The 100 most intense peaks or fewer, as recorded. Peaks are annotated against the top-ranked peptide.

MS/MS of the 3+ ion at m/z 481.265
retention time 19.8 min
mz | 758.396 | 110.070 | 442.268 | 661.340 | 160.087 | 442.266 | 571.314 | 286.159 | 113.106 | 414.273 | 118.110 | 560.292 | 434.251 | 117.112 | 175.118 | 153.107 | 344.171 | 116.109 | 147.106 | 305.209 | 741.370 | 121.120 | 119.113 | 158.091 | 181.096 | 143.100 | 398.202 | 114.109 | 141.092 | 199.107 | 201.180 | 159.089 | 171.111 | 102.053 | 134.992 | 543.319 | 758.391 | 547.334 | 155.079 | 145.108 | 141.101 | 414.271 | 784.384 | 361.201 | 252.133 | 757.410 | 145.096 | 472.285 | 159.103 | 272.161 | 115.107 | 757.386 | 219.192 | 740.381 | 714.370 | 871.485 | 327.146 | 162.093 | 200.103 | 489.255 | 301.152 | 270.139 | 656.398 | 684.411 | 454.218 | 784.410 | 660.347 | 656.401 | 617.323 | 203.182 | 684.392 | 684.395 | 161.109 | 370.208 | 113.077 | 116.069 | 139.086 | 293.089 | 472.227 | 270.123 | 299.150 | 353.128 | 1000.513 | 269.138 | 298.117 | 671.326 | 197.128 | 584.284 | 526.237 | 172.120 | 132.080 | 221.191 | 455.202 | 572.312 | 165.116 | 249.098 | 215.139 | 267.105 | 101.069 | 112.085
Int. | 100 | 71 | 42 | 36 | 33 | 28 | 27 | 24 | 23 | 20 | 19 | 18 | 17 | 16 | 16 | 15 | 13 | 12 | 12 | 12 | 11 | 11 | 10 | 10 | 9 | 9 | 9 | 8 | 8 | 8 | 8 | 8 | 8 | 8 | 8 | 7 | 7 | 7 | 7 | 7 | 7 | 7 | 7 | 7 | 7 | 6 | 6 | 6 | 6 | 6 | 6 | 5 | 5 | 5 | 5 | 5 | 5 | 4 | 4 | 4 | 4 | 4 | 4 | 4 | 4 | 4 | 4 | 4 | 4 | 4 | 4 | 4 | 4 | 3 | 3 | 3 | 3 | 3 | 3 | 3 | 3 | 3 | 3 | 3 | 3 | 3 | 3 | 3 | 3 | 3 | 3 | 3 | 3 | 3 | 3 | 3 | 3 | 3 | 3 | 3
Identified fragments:
* 101.069 = Imm-Q
* 102.053 = Imm-E
* 110.070 = Imm-H
* 112.085 = Imm-R-NH3
* 113.106 = tag reporter
* 114.109 = tag reporter
* 115.107 = tag reporter
* 116.109 = tag reporter
* 117.112 = tag reporter
* 118.110 = tag reporter
* 119.113 = tag reporter
* 121.120 = tag reporter
* 158.091 = y1-NH3
* 159.089 = Imm-W
* 171.111 = int(PT-CO)
* 175.118 = y1
* 181.096 = int(PT-H2O)
* 199.107 = int(PT)
* 200.103 = int(AQ)
* 286.159 = b2++
* 301.152 = int(TAQ)
* 344.171 = y2-NH3
* 361.201 = y2
* 398.202 = int(PTAQ)
* 414.273 = a1
* 442.268 = b1
* 472.227 = y3-NH3
* 489.255 = y3
* 543.319 = a2
* 560.292 = y4
* 571.314 = b2
* 572.312 = b2 13C
* 584.284 = int(PTAQW)
* 656.401 = a3
* 661.340 = y5
* 684.395 = b3
* 740.381 = y6-H2O
* 741.370 = y6-NH3
* 758.396 = y6
* 871.485 = y7
* 1000.513 = y8
Call: (itraq8)-HEIPTAQWR
Confidence: confident
Modifications: an iTRAQ 8-plex tag on the N-terminus; Calculated mass: 1440.7781 Da; Order not fixed by the main ion series: none

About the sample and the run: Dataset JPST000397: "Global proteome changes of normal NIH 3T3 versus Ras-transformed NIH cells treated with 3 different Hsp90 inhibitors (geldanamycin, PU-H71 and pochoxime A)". Sample from Mus musculus. Conditions of this sample: material: cultured fibroblast cells; time: 24 h treatment; medium: DMEM with 10% fetal bovine serum; mixed in run: normal NIH-3T3 and Ras-transformed NIH-3T3 cells treated with vehicle (DMSO), geldanamycin, PU-H71 or pochoxime A. The sample was digested using trypsin. Spectra from TripleTOF 5600.